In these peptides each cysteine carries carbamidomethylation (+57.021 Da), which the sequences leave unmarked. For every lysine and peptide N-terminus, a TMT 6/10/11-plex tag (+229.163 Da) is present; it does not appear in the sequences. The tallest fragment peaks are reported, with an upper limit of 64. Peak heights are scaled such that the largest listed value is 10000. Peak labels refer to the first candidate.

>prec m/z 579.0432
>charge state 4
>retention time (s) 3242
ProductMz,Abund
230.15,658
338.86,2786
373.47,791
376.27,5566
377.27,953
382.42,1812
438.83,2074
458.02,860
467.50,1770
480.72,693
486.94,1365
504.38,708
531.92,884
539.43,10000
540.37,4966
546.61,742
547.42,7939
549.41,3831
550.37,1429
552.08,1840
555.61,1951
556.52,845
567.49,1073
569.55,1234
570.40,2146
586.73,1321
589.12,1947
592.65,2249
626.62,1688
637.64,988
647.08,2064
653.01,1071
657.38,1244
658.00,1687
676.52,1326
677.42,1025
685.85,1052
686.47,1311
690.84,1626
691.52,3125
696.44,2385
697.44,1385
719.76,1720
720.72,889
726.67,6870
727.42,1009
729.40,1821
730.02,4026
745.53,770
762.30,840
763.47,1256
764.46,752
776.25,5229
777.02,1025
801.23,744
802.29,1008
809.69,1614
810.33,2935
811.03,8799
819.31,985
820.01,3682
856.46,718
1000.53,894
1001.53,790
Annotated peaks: 376.27 [y1], 539.43 [y2], 676.52 [y3], 338.86 [y3 2+], 763.47 [y4], 382.42 [y4 2+], 467.50 [y6 2+], 531.92 [y7 2+], 657.38 [y9 2+], 438.83 [y9 3+], 685.85 [y10 2+], 729.40 [y11 2+], 486.94 [y11 3+], 809.69 [y12 2+], 549.41 [b3], 696.44 [b4], 856.46 [b5], 1000.53 [b7], 569.55 [b8 2+], 626.62 [b9 2+], 690.84 [b10 2+], 726.67 [b11 2+], 776.25 [b12 2+], 819.31 [b13 2+], 745.53 [y4-H2O], 589.12 [y8 2+ or y13 3+], 377.27 [y1 M+1], 550.37 [b3 M+1], 697.44 [b4 M+1], 764.46 [y4 M+1]
Peptide matches:
#1 YGVFCSGHNEAVSHYK (confident)
Modified residues: only the fixed ones
Elemental formula: C98[13C]8H155N25[15N]2O29S
Error: +1.0 ppm
Explained intensity: 50%
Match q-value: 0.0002
Organism: Homo sapiens
Residues whose order the peaks leave open: Y1-V3

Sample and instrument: The sample was sourced from Homo sapiens. Proteolytic enzyme: trypsin. The instrument was Orbitrap Fusion Lumos, and the fragmentation method was CID. The fragment scans are low resolution (about ±0.5 m/z).